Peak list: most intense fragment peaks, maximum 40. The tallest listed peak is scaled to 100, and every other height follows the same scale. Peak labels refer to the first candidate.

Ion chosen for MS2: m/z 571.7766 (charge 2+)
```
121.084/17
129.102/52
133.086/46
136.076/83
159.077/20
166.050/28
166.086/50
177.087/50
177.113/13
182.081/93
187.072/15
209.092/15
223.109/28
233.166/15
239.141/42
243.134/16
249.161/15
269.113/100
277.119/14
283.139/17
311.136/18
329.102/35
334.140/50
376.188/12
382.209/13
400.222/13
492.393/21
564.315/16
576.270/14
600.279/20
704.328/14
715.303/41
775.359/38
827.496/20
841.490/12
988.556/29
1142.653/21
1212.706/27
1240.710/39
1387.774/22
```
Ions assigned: 182.081 = y_1 | 269.113 = y_2 | 187.072 = b_2 | 334.140 = b_3 | 576.270 = b_5 | 704.328 = b_6 | 775.359 = b_7 | 159.077 = a_2 | 136.076 = imm Y
Best hit: DAFLEQAVSY
Estimated probability: 99%
Alternative assignments: none
Modified residues: none; Monoisotopic mass: 1141.5292 Da; Mass error: +8.3 ppm; Share of listed intensity explained: 35%; Bond coverage: 7 of 9; Organism: Homo sapiens; Order not shown by the fragments: D1-A2, L4-E5

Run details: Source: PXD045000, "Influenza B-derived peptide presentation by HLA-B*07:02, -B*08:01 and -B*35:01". Sampled organism(s): Homo sapiens. The sample: strain: C1R.B*35:01; material: B-lymphoblastoid cells; genotype: transfected with HLA-B*35:01; treatment: uninfected; extract: HLA class I peptides immunopurified with W6/32 antibody; fraction: pool 2. Protease digestion: not performed. For these measurements the instrument was Q Exactive.